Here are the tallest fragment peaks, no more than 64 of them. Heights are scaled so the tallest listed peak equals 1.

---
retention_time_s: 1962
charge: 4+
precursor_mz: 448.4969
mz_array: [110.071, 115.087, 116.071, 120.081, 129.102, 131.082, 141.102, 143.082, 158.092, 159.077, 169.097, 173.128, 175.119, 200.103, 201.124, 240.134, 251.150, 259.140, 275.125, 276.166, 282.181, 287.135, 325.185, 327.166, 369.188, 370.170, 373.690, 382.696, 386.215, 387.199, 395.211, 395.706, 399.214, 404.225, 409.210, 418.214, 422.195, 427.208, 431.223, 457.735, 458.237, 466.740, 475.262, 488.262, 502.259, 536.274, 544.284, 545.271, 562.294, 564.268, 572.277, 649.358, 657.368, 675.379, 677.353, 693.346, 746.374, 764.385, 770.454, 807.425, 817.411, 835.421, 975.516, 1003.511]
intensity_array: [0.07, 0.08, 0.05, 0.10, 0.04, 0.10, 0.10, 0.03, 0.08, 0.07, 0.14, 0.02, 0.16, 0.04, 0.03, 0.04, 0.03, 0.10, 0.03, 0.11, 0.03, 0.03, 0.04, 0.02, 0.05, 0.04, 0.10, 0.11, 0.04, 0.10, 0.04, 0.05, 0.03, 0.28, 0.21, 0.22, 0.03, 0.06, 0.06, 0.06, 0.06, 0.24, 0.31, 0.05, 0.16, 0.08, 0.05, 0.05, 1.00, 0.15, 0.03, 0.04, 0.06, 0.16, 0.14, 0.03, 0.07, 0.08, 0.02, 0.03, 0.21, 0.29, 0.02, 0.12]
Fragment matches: y1 175.119, y2 276.166, y3 404.225, y4 475.262, y5 562.294, y6 675.379, b2 143.082, b4 427.208, b5 564.268, b6 677.353, b7 764.385, b7²⁺ 382.696, b8 835.421, b8²⁺ 418.214, b9²⁺ 466.740, b10 1003.511, b10²⁺ 502.259, y1-NH3 158.092, y2-NH3 259.140, y3-H2O 386.215, y3-NH3 387.199, y4-NH3 458.237, y5-H2O 544.284, y5-NH3 545.271, y6-H2O 657.368, y7-H2O 770.454, b7-H2O 746.374, b7-H2O²⁺ 373.690, b8-H2O 817.411, b8-H2O²⁺ 409.210, b9-H2O²⁺ 457.735, a2 115.087, a4 399.214, a5 536.274, a6 649.358, a8 807.425, a10 975.516, SA-CO internal 131.082, AP-CO internal 141.102, SA internal 159.077, AP internal 169.097, LS-CO internal 173.128, AQ internal 200.103, LS internal 201.124, APA internal 240.134, HL internal 251.150, HH internal 275.125, PAL internal 282.181, SAQ internal 287.135, SAPA internal 327.166, FHH internal 422.195, imm(H) 110.071, imm(F) 120.081
Interpretation: AAFHHLSAPALLSAQTR (0.99)
Share of listed intensity explained: 92%
Neutral mass: 1789.958 Da

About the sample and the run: Conditions of this sample: run type: standard. For these spectra the fragmentation method was HCD. The sample consists of synthetic peptides.